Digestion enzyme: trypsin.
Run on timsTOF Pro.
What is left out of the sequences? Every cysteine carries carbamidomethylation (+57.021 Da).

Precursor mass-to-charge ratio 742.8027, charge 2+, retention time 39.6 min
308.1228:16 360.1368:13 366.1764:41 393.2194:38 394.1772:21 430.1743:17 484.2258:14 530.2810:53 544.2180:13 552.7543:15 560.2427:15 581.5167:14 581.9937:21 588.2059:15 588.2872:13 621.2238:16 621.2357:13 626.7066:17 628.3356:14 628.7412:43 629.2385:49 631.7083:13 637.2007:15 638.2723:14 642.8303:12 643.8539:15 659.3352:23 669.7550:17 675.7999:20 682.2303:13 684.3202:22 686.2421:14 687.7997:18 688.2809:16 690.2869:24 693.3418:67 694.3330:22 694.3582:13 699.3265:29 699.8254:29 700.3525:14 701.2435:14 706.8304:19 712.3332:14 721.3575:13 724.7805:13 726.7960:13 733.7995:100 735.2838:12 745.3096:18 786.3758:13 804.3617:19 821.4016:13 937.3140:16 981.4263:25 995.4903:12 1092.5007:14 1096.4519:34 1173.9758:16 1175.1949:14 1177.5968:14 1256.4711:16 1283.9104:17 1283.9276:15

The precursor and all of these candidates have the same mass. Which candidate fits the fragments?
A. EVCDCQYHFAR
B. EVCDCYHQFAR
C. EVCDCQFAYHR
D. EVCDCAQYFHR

EVCDCQYHFAR, candidate A.

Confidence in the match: confident
Interpreted peaks:
  733.7995 precursor-H2O 2+
  693.3418 y5
  530.2810 y4
  629.2385 y9 2+ isotope
  628.7412 y9 2+
  393.2194 y3
  1096.4519 y8
  981.4263 y7
  804.3617 y6-NH3
  669.7550 y10-NH3 2+
  937.3140 b7-H2O
  1256.4711 y9
  821.4016 y6